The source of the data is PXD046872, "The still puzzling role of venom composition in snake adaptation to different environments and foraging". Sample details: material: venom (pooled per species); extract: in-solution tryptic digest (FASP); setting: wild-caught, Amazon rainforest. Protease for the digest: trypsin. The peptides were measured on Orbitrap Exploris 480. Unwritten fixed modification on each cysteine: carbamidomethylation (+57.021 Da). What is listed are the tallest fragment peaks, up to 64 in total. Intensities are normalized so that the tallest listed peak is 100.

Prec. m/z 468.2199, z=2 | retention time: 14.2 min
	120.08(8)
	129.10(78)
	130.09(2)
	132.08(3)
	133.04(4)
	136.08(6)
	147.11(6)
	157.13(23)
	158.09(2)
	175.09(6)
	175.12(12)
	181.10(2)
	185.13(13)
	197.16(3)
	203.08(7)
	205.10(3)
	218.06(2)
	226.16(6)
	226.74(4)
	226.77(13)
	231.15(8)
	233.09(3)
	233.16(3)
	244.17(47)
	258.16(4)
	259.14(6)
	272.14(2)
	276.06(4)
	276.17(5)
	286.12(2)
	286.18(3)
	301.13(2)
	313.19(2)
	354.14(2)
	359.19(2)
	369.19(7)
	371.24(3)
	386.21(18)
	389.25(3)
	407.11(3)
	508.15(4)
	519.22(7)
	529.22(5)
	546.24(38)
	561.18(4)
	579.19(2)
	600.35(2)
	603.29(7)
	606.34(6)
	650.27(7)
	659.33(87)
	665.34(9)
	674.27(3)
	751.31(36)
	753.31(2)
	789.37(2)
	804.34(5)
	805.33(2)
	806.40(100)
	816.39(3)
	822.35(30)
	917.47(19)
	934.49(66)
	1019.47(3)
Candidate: IATMCDPK
Assignment confidence: confident
Other contenders: none found
PTMs: only the fixed ones
Precursor mass error: +0.0 ppm
Bonds covered: 7 of 7
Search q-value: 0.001
Source protein: Snake venom metalloproteinase (A0A1L8D646)
Observed mass: 934.425 Da
Specificity: one end was not made by the enzyme
Fragment ions: 129.10 is y1-H2O | 130.09 is y1-NH3 | 133.04 is Imm-C(cam) | 147.11 is y1 | 157.13 is a2 | 185.13 is b2 | 226.16 is y2-H2O | 244.17 is y2 | 286.18 is b3 | 359.19 is y3 | 407.11 is internal MCD | 508.15 is internal TMCD | 519.22 is y4 | 650.27 is y5 | 674.27 is b6-H2O | 751.31 is y6 | 804.34 is y7-H2O | 822.35 is y7